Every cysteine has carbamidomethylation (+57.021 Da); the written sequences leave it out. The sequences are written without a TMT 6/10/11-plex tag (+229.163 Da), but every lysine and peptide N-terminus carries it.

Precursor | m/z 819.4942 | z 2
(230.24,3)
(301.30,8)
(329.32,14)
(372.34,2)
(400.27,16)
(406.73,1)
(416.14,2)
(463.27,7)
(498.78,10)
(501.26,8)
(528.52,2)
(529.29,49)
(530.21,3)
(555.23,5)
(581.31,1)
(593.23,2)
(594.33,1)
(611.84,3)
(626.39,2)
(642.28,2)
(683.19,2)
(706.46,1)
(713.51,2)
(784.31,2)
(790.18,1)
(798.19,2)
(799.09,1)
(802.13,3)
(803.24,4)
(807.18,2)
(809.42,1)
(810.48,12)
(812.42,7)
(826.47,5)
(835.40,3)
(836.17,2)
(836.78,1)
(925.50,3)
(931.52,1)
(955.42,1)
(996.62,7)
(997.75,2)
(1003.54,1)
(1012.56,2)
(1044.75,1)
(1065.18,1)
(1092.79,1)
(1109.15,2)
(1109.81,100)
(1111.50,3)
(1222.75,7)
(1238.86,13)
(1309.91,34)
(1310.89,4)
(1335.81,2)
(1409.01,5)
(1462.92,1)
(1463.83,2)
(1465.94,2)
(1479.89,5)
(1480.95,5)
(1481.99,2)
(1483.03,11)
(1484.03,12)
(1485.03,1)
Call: VAEPGQ(+0.98)IAIILAGR [confident, 99%]
Modifications: deamidation on Q6; Precursor mass error: +1.4 ppm; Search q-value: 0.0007; Source protein: 60S ribosomal protein L6-B (PAPYR_9642, A0ABQ8UDH0); Taxon: Paratrimastix pyriformis; Measured neutral mass: 1636.974 Da; Residues the ladder does not order: G5-Q6, A12-R14
Labelled peaks: 416.14 [y4], 642.28 [y6], 713.51 [y7], 826.47 [y8], 1012.56 [y10], 1109.81 [y11], 1238.86 [y12], 1309.91 [y13], 329.32 [b1], 400.27 [b2], 812.42 [b6], 925.50 [b7], 996.62 [b8], 1222.75 [b10], 1335.81 [b11], 301.30 [a1], 372.34 [a2], 501.26 [a3], 529.29 [y5 or b3], 810.48 [precursor-H2O 2+], 997.75 [b8 M+1], 1310.89 [y13 M+1]

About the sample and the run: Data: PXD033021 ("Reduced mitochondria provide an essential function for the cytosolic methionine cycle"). In terms of species, the sample is from Paratrimastix pyriformis. Conditions of this sample: material: cells; tmt channels: differential centrifugation subcellular fractions (LOPIT). Protease for the digest: trypsin. The measurements used Orbitrap Fusion as the mass spectrometer and CID for fragmentation. The fragment scans are low resolution (about ±0.5 m/z).